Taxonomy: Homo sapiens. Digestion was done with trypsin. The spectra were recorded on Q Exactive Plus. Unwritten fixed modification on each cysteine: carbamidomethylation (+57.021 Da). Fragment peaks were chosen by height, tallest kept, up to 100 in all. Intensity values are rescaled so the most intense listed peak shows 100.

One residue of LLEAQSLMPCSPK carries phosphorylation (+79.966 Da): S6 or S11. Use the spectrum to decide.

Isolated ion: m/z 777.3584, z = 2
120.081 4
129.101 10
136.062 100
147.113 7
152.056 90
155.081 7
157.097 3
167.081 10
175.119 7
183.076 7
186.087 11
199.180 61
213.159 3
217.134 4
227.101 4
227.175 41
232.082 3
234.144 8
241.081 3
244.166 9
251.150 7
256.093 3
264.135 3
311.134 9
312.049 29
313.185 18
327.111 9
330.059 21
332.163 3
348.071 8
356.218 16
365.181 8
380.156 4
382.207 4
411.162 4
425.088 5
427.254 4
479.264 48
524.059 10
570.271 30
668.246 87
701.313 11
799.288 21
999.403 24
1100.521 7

Result: site S11, LLEAQSLMPCS[Phospho]PK. Looking at y(3)+ at 411.162, y(5)+ at 668.246 and y(6)+ at 799.288, the match is with S11, not with S6.

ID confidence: firm
Peaks accounted for: 668.25 -> y(5)+ | 199.18 -> a(2)+ | 227.18 -> b(2)+ | 570.27 -> y(5)-H3PO4+ | 999.40 -> y(8)+ | 799.29 -> y(6)+ | 313.19 -> y(3)-H3PO4+ | 356.22 -> b(3)+ | 701.31 -> y(6)-H3PO4+ | 129.10 -> y(1)-H2O+ | 244.17 -> y(2)+ | 1100.52 -> y(10)-H3PO4+ | 147.11 -> y(1)+ | 425.09 -> internal-PCS[Phospho] | 427.25 -> b(4)+ | 411.16 -> y(3)+ | 332.16 -> internal-SLM